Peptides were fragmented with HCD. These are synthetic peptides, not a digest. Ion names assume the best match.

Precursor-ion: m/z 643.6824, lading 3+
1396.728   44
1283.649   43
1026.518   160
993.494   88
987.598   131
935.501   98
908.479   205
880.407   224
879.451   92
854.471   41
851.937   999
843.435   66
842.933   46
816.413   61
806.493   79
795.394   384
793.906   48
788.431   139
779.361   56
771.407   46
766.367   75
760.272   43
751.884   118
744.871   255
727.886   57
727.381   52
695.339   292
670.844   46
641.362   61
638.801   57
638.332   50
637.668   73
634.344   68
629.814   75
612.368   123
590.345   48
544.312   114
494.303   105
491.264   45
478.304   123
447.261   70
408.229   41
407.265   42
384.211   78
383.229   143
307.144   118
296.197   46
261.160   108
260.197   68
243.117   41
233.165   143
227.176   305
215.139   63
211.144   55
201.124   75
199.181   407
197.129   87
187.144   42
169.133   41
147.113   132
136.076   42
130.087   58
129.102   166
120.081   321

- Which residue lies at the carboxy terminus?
  Lysine, i.e. K.

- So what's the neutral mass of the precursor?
  Taking the proton mass 1.00728 off the m/z and then multiplying by 3 gives 1928.025 Da.

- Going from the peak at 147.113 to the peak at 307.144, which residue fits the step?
  The residue mass of cysteine (C) with carbamidomethylation is 160.031, which matches the gap of 160.031.

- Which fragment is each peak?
  m/z 147.11: y(1)
m/z 307.14: y(2)
m/z 491.26: y(4)
m/z 629.81: y(10)^2
m/z 695.34: y(11)^2
m/z 744.87: y(12)^2
m/z 795.39: y(13)^2
m/z 851.94: y(14)^2
m/z 908.48: y(15)^2
m/z 227.18: b(2)
m/z 129.10: y(1)-18
m/z 130.09: y(1)-17
m/z 842.93: y(14)-18^2
m/z 199.18: a(2)
m/z 187.14: int. LT-28
m/z 197.13: int. LT-18
m/z 201.12: int. TV
m/z 215.14: int. LT
m/z 447.26: int. YVAI
m/z 136.08: Imm-Y
m/z 843.44: y(14)-18^2+i

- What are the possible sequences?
  ILLTVMAYDRYVAIC[Carbamidomethyl]K [almost certain, 99%]